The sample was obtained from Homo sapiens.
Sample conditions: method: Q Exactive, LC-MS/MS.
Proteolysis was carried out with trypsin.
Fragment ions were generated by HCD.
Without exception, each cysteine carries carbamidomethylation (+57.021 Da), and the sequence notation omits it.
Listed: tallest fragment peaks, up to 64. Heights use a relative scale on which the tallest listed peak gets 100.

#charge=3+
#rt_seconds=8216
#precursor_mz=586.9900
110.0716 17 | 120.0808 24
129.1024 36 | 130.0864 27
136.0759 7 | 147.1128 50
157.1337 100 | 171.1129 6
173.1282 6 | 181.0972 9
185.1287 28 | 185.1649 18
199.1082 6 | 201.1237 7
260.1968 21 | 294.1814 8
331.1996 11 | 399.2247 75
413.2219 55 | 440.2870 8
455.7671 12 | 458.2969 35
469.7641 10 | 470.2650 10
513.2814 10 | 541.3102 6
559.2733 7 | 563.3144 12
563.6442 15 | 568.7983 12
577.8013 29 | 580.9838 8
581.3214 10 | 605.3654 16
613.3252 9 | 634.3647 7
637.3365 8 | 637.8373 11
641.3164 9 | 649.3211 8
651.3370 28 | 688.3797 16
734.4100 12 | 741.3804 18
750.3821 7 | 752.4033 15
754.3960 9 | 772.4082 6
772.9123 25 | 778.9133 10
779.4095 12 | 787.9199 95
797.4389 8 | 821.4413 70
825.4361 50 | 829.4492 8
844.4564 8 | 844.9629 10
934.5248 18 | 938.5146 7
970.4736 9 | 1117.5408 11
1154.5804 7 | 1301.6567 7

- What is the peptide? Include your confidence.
  1. ALAERFHISEFPTLK: almost certain, 99%

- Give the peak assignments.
  a2 157.1337 | y13^2+ 787.9199 | y7 821.4413 | b7^2+ 413.2219 | b7 825.4361 | y1 147.1128 | y1-H2O 129.1024 | y4 458.2969 | b10^2+ 577.8013 | b11^2+ 651.3370 | b2 185.1287 | y1-NH3 130.0864 | imm(F) 120.0808 | y2 260.1968 | y8 934.5248 | b13-H2O^2+ 741.3804 | imm(H) 110.0716 | y5 605.3654 | b6 688.3797 | y12^2+ 752.4033 | y14^3+ isotope 563.6442 | y13-NH3^2+ 779.4095 | y6 734.4100 | y14^3+ 563.3144 | b10-H2O^2+ 568.7983 | b9^2+ 513.2814 | p-H2O^3+ isotope 581.3214 | y13-H2O^2+ 778.9133 | y14^2+ isotope 844.9629 | b8^2+ 469.7641 | b8^2+ isotope 470.2650 | int PT-H2O 181.0972 | a7 797.4389 | y14^2+ 844.4564 | p-H2O^3+ 580.9838 | y4-H2O 440.2870 | y5-H2O^2+ 294.1814 | b13^2+ 750.3821 | b8 938.5146 | int IS 201.1237 | b11 1301.6567 | int PT 199.1082 | int PT-CO 171.1129 | b5 541.3102 | int IS-CO 173.1282